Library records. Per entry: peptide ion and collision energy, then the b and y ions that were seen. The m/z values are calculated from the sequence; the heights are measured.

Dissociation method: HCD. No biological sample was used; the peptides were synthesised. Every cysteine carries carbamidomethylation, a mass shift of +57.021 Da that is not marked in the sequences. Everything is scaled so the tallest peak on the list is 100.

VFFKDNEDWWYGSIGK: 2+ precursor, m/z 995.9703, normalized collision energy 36
147.113	23	y_1
204.134	100	y_2
247.144	70	b_2
317.218	27	y_3
404.250	23	y_4
461.272	71	y_5
624.335	59	y_6
637.334	11	b_5
799.368	4	y_13++
810.414	33	y_7
995.447	20	b_8
996.494	30	y_8
1111.521	9	y_9
1181.526	10	b_9
1469.633	5	y_12

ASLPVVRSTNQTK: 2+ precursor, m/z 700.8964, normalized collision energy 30
147.113	7	y_1
159.076	4	b_2
248.160	13	y_2
272.160	1	b_3
369.213	2	b_4
376.219	1	y_3
490.262	2	y_4
565.320	100	y_10++
577.320	1	b_11++
621.862	22	y_11++
665.378	8	y_12++
678.342	3	y_6
723.451	2	b_7
834.443	6	y_7
911.531	1	b_9
933.511	6	y_8
1025.574	6	b_10
1032.580	7	y_9
1129.632	52	y_10
1153.632	9	b_11
1242.716	1	y_11
1254.680	8	b_12

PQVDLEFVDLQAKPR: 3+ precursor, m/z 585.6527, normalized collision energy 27
175.119	2	y_1
226.119	57	b_2
236.156	3	y_4++
272.172	20	y_2
300.185	3	y_5++
325.187	14	b_3
356.727	24	y_6++
400.267	13	y_3
414.240	11	y_7++
440.214	12	b_4
463.775	9	y_8++
471.304	27	y_4
537.309	15	y_9++
553.298	11	b_5
599.362	28	y_5
601.830	12	y_10++
658.372	15	y_11++
682.341	25	b_6
712.446	12	y_6
715.886	33	y_12++
765.420	100	y_13++
827.473	29	y_7
829.449	41	y_14++
926.542	10	y_8
928.477	4	b_8
1043.504	15	b_9
1073.610	4	y_9
1202.653	2	y_10

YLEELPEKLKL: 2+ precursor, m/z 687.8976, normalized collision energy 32
132.102	2	y_1
260.197	18	y_2
277.155	63	b_2
364.239	5	y_6++
373.281	5	y_3
406.197	25	b_3
420.781	3	y_7++
501.376	14	y_4
535.240	31	b_4
549.824	11	y_9++
606.366	10	y_10++
622.350	2	b_10++
630.419	3	y_5
648.324	6	b_5
727.471	100	y_6
840.555	27	y_7
874.419	1	b_7
969.598	26	y_8
1002.514	2	b_8
1098.641	62	y_9
1115.598	10	b_9
1211.725	8	y_10
1243.693	1	b_10

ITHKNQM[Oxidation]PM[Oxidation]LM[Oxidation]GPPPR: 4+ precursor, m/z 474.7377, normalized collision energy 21
175.119	3	y_1
215.139	5	b_2
233.642	22	y_4++
262.153	8	y_5++
272.172	5	y_2
335.671	11	y_6++
352.198	1	b_3
369.224	41	y_3
371.844	19	b_9+++
392.213	1	y_7++
409.539	10	b_10+++
435.219	1	b_7++
458.551	46	b_11+++
465.730	6	y_8++
466.277	47	y_4
477.558	20	b_12+++
514.257	4	y_9++
523.299	100	y_5
557.263	59	b_9++
561.271	19	y_14+++
594.953	12	y_15+++
613.805	98	b_10++
670.334	6	y_6
687.322	7	b_11++
715.833	36	b_12++
869.430	2	b_7

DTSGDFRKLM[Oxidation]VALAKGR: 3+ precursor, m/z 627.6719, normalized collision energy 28
175.119	10	y_1
217.082	36	b_2
232.140	4	y_2
272.682	4	y_5++
304.114	1	b_3
308.200	5	y_6++
360.235	8	y_3
361.135	2	b_4
431.272	30	y_4
476.162	6	b_5
487.794	6	y_9++
510.759	9	b_9++
544.357	45	y_5
551.842	3	y_10++
584.277	13	b_10++
615.394	44	y_6
629.892	7	y_11++
633.811	9	b_11++
669.330	12	b_12++
703.427	37	y_12++
714.462	20	y_7
725.872	6	b_13++
760.940	12	y_13++
779.332	3	b_7
789.451	43	y_14++
825.438	4	b_15++
832.967	100	y_15++
853.948	2	b_16++
861.497	6	y_8
883.491	2	y_16++
907.427	5	b_8
1020.511	3	b_9

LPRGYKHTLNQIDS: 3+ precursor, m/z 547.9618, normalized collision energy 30
106.050	20	y_1
211.144	1	b_2
221.077	32	y_2
334.161	1	y_3
358.216	1	b_6++
367.245	2	b_3
424.267	1	b_4
426.746	2	b_7++
477.269	3	b_8++
533.811	9	b_9++
587.330	3	b_5
590.833	17	b_10++
654.862	100	b_11++
711.404	34	b_12++
715.425	4	b_6
768.918	26	b_13++
852.484	1	b_7
953.532	1	b_8
1066.616	1	b_9
1180.659	1	b_10

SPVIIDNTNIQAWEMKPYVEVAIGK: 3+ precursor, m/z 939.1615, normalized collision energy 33
147.113	5	y_1
185.092	37	b_2
204.134	26	y_2
284.160	100	b_3
317.218	16	y_3
388.255	19	y_4
397.245	40	b_4
487.324	7	y_5
488.279	1	y_9++
510.329	8	b_5
552.327	1	y_10++
616.366	7	y_6
625.356	3	b_6
715.435	3	y_7
775.408	2	y_13++
810.926	2	y_14++
840.446	1	b_8
874.956	4	y_15++
931.498	2	y_16++
954.489	3	b_9
975.551	31	y_9
988.519	3	y_17++
1039.043	3	y_18++
1067.573	3	b_10
1096.064	4	y_19++
1103.646	7	y_10
1153.578	8	y_20++
1210.120	8	y_21++
1234.686	8	y_11
1266.662	5	y_22++
1266.669	5	b_12
1316.196	2	y_23++
1363.729	8	y_12
1364.723	6	y_24++
1549.808	9	y_13
1620.845	7	y_14
1748.904	3	y_15

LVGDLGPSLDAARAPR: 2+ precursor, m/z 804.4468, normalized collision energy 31
175.119	7	y_1
213.160	8	b_2
270.181	2	b_3
272.172	7	y_2
343.209	7	y_3
385.208	10	b_4
435.251	1	y_8++
498.292	2	b_5
499.310	2	y_4
527.294	9	y_10++
555.314	2	b_6
555.804	12	y_11++
570.347	1	y_5
612.346	100	y_12++
641.384	28	y_6
669.860	4	y_13++
698.371	10	y_14++
739.398	8	b_8
747.905	5	y_15++
756.411	3	y_7
852.483	2	b_9
869.495	1	y_8
956.527	2	y_9
967.509	5	b_10
1038.547	1	b_11
1053.580	4	y_10
1110.601	6	y_11
1223.686	1	y_12
1265.685	3	b_13
1336.722	2	b_14
1395.734	2	y_14
1433.775	1	b_15

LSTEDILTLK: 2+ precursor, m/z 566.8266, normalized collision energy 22
147.113	7	y_1
201.123	56	b_2
260.197	6	y_2
302.171	2	b_3
361.245	18	y_3
416.245	2	y_7++
431.214	5	b_4
466.769	45	y_8++
474.329	11	y_4
510.285	9	y_9++
546.241	4	b_5
587.413	9	y_5
659.325	5	b_6
702.440	33	y_6
772.409	4	b_7
831.482	31	y_7
873.456	2	b_8
932.530	100	y_8
1019.562	52	y_9

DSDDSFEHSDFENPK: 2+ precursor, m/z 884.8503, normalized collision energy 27
147.113	6	y_1
203.066	9	b_2
244.166	100	y_2
318.093	13	b_3
358.208	32	y_3
433.120	13	b_4
520.152	16	b_5
551.744	7	y_9++
625.278	19	y_10++
634.320	38	y_5
667.221	9	b_6
668.794	75	y_11++
706.250	2	b_12++
726.307	59	y_12++
749.346	17	y_6
763.271	3	b_13++
783.821	33	y_13++
796.263	15	b_7
827.337	80	y_14++
836.378	68	y_7
933.322	36	b_8
973.437	90	y_8
1020.354	11	b_9
1102.480	44	y_9
1135.381	29	b_10
1249.548	21	y_10
1282.449	14	b_11
1336.580	10	y_11
1411.492	42	b_12
1451.607	3	y_12
1525.535	82	b_13

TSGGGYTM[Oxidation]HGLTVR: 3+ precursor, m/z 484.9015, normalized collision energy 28
175.119	5	y_1
189.087	25	b_2
246.108	1	b_3
274.187	2	y_2
303.130	1	b_4
341.703	5	y_6++
375.235	5	y_3
465.745	10	y_8++
488.319	3	y_4
523.215	1	b_6
545.341	15	y_5
547.277	6	y_9++
575.787	12	y_10++
604.298	24	y_11++
632.809	100	y_12++
676.325	34	y_13++
682.399	12	y_6
829.435	3	y_7
930.483	4	y_8